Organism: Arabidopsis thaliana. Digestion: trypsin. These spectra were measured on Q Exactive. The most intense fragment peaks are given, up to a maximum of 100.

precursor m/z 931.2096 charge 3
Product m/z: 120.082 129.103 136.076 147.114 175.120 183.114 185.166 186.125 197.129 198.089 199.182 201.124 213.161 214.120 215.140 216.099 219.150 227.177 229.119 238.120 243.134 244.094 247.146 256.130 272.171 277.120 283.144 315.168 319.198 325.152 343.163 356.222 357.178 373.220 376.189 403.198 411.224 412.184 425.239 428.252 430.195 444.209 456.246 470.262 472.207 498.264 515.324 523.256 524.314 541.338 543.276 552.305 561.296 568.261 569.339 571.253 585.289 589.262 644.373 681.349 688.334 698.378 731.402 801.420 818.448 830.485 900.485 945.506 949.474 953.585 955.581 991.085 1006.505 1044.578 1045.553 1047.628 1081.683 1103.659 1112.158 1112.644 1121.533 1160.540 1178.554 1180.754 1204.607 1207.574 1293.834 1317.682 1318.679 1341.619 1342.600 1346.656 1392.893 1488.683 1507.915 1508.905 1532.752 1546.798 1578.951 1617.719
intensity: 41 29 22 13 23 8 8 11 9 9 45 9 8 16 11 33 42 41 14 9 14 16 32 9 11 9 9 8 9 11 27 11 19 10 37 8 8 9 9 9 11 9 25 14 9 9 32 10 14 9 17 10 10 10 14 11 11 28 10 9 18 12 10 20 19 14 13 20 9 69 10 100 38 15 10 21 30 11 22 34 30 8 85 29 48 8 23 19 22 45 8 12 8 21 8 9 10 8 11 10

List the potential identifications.
ILENVELPSAFADVIVKPVNKPVTAK [almost certain]

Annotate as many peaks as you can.
y1 147.114, y3 319.198, y5 515.324, y9 953.585, y10 1081.683, y10 2+ 541.338, y11 1180.754, y12 1293.834, y13 1392.893, y14 1507.915, y15 1578.951, y19 2+ 991.085, y20 2+ 1047.628, y21 2+ 1112.158, b2 227.177, b3 356.222, b4 470.262, b5 569.339, b6 698.378, y1-H2O 129.103, y2-NH3 201.124, b5-NH3 552.305, b6-NH3 681.349, a2 199.182, PSA-H2O internal 238.120, PSA internal 256.130, ENV-H2O internal 325.152, ENV internal 343.163, LEN internal 357.178, PSAF internal 403.198, LENV internal 456.246, ENVE internal 472.207, PSAFAD internal 589.262, Imm-F 120.082

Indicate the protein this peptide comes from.
Alpha-glucan phosphorylase 1 (PHS1, Q9LIB2), residues 501 to 526 (shared; other genes: 4).

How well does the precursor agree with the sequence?
The error is +6.2 ppm, given a calculated m/z of 931.2038.

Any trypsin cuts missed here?
No missed sites.

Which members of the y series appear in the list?
y1, y3, y5, y9, y10, y11, y12, y13, y14, y15, y19, y20 and y21.